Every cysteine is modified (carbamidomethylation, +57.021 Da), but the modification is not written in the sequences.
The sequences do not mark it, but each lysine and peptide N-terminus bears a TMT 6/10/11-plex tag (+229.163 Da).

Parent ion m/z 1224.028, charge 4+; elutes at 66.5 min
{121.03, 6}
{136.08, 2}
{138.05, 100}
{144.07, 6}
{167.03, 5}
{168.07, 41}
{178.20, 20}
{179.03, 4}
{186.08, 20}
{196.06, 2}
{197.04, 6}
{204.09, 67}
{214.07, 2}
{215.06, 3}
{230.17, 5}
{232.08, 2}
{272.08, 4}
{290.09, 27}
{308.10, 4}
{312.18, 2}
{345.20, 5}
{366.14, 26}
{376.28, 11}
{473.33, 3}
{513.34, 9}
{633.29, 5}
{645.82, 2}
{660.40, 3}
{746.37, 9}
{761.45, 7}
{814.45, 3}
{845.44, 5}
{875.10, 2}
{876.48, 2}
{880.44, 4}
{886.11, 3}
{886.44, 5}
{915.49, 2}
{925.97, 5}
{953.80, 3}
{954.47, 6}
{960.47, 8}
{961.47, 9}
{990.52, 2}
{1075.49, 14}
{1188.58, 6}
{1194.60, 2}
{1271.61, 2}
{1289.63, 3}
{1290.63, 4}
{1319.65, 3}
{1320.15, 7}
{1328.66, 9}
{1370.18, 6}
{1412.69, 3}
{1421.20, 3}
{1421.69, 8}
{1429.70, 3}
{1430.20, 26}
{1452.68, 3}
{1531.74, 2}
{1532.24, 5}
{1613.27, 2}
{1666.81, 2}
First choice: not identified

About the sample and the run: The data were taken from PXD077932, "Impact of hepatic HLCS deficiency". This one is from Mus musculus. Conditions of this sample: run type: fraction series; material: liver; genotype: Hlcs floxed; time: 24 h fasted; tmt mix: eGFP-injected control and iCre-injected Hlcs liver knockout; fraction: 17. The peptides result from digestion with trypsin. Spectra from Orbitrap Fusion Lumos, fragmentation method HCD.